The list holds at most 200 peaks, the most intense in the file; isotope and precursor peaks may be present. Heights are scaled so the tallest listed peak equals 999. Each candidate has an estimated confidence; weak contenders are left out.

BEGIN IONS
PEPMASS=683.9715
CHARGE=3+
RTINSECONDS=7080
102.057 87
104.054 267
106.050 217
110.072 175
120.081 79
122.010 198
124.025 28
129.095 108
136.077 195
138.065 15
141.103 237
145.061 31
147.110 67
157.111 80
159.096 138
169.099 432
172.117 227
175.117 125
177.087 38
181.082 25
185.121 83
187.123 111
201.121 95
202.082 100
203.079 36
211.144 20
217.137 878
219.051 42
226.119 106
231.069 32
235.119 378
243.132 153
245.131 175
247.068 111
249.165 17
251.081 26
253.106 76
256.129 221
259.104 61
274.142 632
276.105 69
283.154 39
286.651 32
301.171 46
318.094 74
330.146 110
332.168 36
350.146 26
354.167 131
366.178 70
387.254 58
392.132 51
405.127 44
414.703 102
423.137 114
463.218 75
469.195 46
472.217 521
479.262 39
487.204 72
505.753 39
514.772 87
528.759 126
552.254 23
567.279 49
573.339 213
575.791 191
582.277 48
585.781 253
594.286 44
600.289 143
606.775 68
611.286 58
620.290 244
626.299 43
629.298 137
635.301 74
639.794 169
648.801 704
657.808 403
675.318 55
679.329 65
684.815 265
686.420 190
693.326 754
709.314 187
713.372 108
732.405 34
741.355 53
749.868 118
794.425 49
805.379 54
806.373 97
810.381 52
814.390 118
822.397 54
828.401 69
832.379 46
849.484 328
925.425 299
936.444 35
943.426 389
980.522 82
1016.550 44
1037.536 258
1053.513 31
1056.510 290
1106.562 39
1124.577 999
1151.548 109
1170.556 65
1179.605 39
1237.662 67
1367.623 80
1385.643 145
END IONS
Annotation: 106.050: y1 +S; 177.087: y2 +A; 274.142: y3 +P; 423.137: y4 +C(mmts); 235.119: b2 +HP; 487.204: b4 +HD; 600.289: b5 +I; 713.372: b6 +I; 828.401: b7 +D; 414.703: b7 2+; 943.426: b8 +D; 472.217: b8 2+; 1056.510: b9 +I; 528.759: b9 2+; 1170.556: b10 +N; 585.781: b10 2+; 629.298: b11 2+ +S; 657.808: b12 2+ +G; 1385.643: b13 +A; 693.326: b13 2+; 749.868: b14 2+ +I; 814.390: b15 2+ +E; 256.129: y3-H2O; 405.127: y4-H2O; 354.167: b3-H2O; 469.195: b4-H2O; 582.277: b5-H2O; 925.425: b8-H2O; 620.290: b11-H2O 2+; 648.801: b12-H2O 2+; 1367.623: b13-H2O; 741.355: b14-NH3 2+; 805.379: b15-H2O 2+; 145.061: internal SG; 202.082: internal NS; 243.132: internal IE; 259.104: internal NSG; 318.094: internal C(mmts)PA; 350.146: internal PHD; 366.178: internal HDI; 392.132: internal IEC(mmts); 479.262: internal HDII; 110.072: imm(H)
Possible peptides:
  HPHDIIDDINSGAIEC(mmts)PAS - secure, 99%
Modified residues: methylthio (MMTS) blocking on C16; Monoisotopic mass: 2048.8932 Da; Mass error: -0.2 ppm; Intensity explained: 47%; Backbone bonds with an ion: 16 of 18; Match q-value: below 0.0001; Protein: Large ribosomal subunit protein uL11 (RPL12, E1BTG1); Taxon: Gallus gallus

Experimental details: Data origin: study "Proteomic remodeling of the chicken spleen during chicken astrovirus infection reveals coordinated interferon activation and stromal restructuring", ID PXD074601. The biological material was derived from Gallus gallus. Spleen homogenized in SDS buffer, FASP digestion with trypsin/LysC after TCEP reduction and MMTS alkylation; nanoAcquity UPLC RP-18 160 min gradient, Q Exactive, data-dependent top-12 MS/MS, label-free quantification. The sample: strain: specific-pathogen-free White Leghorn; material: spleen; time: 4 days post-infection. The digest was prepared with trypsin. The mass spectrometer was Q Exactive.